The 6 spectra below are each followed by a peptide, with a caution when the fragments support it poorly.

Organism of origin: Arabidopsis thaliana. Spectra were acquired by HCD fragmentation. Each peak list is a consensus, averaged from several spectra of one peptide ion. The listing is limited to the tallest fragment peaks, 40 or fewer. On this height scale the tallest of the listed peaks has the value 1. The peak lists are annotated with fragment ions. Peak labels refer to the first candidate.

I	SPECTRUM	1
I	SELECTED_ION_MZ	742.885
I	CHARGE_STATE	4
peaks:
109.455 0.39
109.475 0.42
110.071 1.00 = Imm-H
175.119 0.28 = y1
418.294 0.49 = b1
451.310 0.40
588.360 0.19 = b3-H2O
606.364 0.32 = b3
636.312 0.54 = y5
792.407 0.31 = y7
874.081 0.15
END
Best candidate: (itraq8)-LSTPSFGDLNHLISATMSGVTC(cam)SLR
Confidence in the match: low, 60%

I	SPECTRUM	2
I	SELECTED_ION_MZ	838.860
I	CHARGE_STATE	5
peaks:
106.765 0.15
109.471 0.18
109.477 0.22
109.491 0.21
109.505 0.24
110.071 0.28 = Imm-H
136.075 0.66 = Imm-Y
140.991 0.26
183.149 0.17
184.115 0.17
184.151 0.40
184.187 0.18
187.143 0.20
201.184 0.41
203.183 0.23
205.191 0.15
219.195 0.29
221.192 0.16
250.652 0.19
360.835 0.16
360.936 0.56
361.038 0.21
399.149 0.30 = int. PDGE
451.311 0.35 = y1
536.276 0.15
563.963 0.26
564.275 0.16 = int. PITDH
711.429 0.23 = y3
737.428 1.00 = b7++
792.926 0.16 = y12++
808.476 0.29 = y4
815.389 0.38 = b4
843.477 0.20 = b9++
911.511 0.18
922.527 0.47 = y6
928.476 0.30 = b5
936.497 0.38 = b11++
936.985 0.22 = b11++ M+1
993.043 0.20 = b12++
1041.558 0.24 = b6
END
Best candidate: (itraq8)-SMYELLK(itraq8)PDGELITLMYPITDHVGGPPYK(itraq8)
Confidence in the match: fairly high, 90%
Taxon: Arabidopsis thaliana
Residues the ladder does not order: S1-E4, P8-D9, G10-E11, I13-Y17, P18-V23, P27-Y28

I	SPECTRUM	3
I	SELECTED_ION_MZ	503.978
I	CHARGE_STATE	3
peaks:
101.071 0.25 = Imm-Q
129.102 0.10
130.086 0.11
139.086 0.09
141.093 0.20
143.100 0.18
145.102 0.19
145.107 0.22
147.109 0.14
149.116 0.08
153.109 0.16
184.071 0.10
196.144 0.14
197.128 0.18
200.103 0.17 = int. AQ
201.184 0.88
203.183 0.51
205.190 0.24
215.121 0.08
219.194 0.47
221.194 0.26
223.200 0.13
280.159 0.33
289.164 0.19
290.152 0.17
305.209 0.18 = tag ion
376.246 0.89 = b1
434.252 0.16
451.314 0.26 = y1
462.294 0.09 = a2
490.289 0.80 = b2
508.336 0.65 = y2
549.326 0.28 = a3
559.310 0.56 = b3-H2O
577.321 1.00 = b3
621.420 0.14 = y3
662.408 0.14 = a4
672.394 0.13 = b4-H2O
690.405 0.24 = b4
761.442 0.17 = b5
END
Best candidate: (itraq8)-ANSLAQLGK(itraq8)
Confidence in the match: high, 99%
Residues the ladder does not order: none

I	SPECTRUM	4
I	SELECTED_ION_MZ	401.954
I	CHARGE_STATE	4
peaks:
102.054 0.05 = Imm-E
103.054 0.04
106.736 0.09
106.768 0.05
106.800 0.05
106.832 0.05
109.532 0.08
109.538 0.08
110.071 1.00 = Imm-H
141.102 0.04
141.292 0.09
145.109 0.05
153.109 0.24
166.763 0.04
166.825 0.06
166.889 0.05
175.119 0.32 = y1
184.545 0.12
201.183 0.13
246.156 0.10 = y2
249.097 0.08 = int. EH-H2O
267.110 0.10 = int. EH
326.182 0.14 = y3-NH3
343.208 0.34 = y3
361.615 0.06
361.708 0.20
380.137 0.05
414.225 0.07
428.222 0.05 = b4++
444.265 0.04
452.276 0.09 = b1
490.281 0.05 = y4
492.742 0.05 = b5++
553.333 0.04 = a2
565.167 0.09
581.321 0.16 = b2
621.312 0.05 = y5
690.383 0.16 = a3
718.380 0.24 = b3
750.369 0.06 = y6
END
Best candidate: (itraq8)-FEHHEMFPAR
Confidence in the match: high, 99%
Taxon: Arabidopsis thaliana
Residues the ladder does not order: none

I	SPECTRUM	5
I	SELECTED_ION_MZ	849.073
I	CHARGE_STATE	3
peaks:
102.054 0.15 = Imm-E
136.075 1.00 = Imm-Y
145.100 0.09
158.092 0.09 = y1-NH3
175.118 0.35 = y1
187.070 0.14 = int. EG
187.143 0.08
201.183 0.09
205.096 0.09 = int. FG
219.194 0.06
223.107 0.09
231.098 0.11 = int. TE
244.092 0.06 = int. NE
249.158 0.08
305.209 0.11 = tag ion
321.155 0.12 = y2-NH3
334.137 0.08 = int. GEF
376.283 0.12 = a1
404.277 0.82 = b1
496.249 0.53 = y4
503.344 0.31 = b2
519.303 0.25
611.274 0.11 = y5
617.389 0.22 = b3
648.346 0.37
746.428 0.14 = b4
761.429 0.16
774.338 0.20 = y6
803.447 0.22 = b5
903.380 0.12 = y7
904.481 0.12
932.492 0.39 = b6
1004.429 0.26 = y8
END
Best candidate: (itraq8)-VVNEGEFGEYITEYDASYR
Confidence in the match: high, 99%
Taxon: Arabidopsis thaliana
Residues the ladder does not order: F7-I11, A16-Y18

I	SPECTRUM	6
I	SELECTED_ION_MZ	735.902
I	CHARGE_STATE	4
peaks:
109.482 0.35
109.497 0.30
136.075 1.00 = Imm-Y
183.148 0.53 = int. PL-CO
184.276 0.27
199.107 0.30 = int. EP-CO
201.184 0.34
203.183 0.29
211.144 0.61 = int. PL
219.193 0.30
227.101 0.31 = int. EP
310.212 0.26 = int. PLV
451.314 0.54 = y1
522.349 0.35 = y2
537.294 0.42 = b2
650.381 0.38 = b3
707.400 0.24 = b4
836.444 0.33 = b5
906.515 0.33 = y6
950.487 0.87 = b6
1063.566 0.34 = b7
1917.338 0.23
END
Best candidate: (itraq8)-TMLGENLYPLVEQLEPESAAK(itraq8)
Confidence in the match: fairly high, 90%
Taxon: Arabidopsis thaliana
Residues the ladder does not order: T1-M2, Y8-E15, P16-A19